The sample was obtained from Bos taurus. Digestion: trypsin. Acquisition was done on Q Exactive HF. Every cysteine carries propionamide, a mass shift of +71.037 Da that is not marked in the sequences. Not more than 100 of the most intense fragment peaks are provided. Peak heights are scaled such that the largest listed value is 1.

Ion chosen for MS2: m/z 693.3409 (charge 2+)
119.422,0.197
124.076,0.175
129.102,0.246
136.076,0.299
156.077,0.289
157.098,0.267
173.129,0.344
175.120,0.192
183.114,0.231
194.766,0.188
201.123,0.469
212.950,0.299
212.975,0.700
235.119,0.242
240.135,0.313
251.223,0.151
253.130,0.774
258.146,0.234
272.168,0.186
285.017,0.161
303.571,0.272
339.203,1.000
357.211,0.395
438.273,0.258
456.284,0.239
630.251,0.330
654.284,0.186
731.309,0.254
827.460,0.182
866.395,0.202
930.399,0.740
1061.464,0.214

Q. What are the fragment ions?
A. [(156.077, "y1"), (253.130, "y2"), (630.251, "y5"), (731.309, "y6"), (930.399, "y8"), (157.098, "b2"), (357.211, "b4"), (456.284, "b5"), (235.119, "y2-H2O"), (866.395, "y8-CH4SO"), (339.203, "b4-H2O"), (438.273, "b5-H2O"), (129.102, "a2"), (173.129, "internal VT-CO"), (183.114, "internal VT-H2O"), (201.123, "internal VT"), (240.135, "internal GVT-H2O"), (258.146, "internal GVT")]

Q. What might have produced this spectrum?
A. VGVTVAQTTM[Oxidation]EPH
Match probability: 98%

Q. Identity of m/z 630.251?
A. m/z 630.251 is y5: the last 5 residues (TMEPH), charge 1+.